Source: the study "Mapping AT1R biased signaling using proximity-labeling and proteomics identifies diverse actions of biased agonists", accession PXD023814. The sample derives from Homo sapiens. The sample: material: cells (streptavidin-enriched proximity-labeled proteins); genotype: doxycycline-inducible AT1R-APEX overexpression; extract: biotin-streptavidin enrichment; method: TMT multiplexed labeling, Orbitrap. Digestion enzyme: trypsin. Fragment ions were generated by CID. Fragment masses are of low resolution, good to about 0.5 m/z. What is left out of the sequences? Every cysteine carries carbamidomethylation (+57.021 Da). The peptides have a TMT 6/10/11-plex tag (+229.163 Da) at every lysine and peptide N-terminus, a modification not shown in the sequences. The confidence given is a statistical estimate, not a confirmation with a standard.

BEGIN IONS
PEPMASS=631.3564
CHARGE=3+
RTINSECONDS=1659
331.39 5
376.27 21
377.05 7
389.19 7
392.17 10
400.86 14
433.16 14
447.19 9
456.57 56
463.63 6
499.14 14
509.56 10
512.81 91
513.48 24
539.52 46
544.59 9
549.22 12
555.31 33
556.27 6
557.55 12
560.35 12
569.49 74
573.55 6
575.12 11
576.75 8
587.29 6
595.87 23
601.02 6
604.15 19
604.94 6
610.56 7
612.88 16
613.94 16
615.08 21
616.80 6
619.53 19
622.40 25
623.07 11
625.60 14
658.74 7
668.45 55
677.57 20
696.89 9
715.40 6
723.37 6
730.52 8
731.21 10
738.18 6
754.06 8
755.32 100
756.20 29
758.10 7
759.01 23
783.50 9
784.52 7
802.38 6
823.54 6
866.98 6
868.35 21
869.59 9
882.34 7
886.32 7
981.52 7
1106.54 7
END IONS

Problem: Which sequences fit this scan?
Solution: LESSHQLISEYK (99%)

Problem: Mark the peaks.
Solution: 376.27 [y1]; 392.17 [b5++]; 447.19 [b6-H2O++]; 456.57 [b6++]; 512.81 [b7++]; 539.52 [y2]; 555.31 [y7++]; 560.35 [b8-H2O++]; 569.49 [b8++]; 612.88 [b9++]; 615.08 [y8-H2O++]; 625.60 [prec-H2O+++]; 668.45 [y3]; 677.57 [b10++]; 755.32 [y4]; 756.20 [y4 isotope]; 759.01 [b11++]; 783.50 [b5]; 868.35 [y5]; 981.52 [y6]